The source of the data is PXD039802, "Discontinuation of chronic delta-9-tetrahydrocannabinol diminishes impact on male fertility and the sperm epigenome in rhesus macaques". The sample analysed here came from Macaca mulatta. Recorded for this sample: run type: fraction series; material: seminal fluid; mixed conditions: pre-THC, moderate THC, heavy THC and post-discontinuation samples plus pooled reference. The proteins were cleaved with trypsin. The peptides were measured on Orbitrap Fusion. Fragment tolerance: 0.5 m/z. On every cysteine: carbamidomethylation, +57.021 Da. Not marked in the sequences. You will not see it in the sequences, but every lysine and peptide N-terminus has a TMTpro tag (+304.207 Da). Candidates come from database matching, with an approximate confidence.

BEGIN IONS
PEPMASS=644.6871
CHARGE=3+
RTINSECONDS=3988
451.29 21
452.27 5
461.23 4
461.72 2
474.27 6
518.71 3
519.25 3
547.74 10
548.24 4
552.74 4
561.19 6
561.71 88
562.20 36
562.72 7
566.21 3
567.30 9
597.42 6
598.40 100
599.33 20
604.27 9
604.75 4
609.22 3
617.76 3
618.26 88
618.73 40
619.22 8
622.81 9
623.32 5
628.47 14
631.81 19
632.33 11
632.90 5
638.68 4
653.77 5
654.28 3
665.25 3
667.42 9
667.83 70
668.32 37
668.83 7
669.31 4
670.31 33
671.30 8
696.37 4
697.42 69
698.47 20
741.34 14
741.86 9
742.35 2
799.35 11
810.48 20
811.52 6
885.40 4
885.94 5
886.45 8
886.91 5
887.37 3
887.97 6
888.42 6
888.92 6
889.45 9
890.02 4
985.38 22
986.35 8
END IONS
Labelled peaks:
  451.29 y1 +K
  598.40 y2 +F
  697.42 y3 +V
  810.48 y4 +L
  474.27 y5^2 +H
  567.30 y7^2 +GE
  631.81 y8^2 +E
  670.31 b3 +YSD
  799.35 b4 +E
  985.38 b6 +GE
  561.71 b7^2 +H
  618.26 b8^2 +L
  667.83 b9^2 +V
  741.34 b10^2 +F
  622.81 y8-18^2
  452.27 y1 isotope
  599.33 y2 isotope
  671.30 b3 isotope
  698.47 y3 isotope
  811.52 y4 isotope
  986.35 b6 isotope
Shortlist: {"YSDEGEHLVFK": 0.99}
Modifications: only the fixed ones
Formula: C76[13C]14H136N16[15N]4O26
Theoretical neutral mass: 1931.0286 Da
Bond coverage: 7 of 10
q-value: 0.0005
Protein's organism: Macaca mulatta
Neutral mass: 1931.039 Da
Residues the ladder does not order: Y1-D3, G5-E6